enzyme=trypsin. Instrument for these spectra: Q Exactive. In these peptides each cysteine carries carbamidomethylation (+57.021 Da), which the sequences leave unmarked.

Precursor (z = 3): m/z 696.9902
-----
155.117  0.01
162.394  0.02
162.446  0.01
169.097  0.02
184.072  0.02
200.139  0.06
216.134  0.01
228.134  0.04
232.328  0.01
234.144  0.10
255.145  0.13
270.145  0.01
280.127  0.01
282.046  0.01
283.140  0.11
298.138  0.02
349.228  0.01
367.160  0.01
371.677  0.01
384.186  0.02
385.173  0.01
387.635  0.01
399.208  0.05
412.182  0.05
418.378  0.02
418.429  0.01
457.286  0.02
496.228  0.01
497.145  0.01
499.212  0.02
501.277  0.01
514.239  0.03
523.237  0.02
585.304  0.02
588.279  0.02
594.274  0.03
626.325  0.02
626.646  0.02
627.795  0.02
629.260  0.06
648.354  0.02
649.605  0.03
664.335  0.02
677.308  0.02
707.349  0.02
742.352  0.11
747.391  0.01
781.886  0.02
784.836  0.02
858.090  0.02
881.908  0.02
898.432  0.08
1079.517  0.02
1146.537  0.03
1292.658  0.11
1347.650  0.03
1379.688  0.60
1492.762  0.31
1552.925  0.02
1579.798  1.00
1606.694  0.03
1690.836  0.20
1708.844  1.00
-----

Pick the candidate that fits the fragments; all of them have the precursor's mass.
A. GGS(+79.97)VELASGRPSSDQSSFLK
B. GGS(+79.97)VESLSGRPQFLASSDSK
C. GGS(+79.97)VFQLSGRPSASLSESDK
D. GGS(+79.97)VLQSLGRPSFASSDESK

(B)
Number of matched b and y ions: 4 for A, 11 for B, 2 for C and 3 for D.

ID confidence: 0.98
Ion assignments: 184.072 -> b3-H3PO4, 216.134 -> y2-H2O, 234.144 -> y2, 282.046 -> b3, 283.140 -> b4-H3PO4, 412.182 -> b5-H3PO4, 499.212 -> b6-H3PO4, 523.237 -> y5, 594.274 -> y6, 664.335 -> prec-H3PO4+++, 707.349 -> y7, 781.886 -> y15-NH3++, 1079.517 -> y10, 1292.658 -> y12, 1379.688 -> y13, 1492.762 -> y14, 1579.798 -> y15, 1690.836 -> y16-H2O, 1708.844 -> y16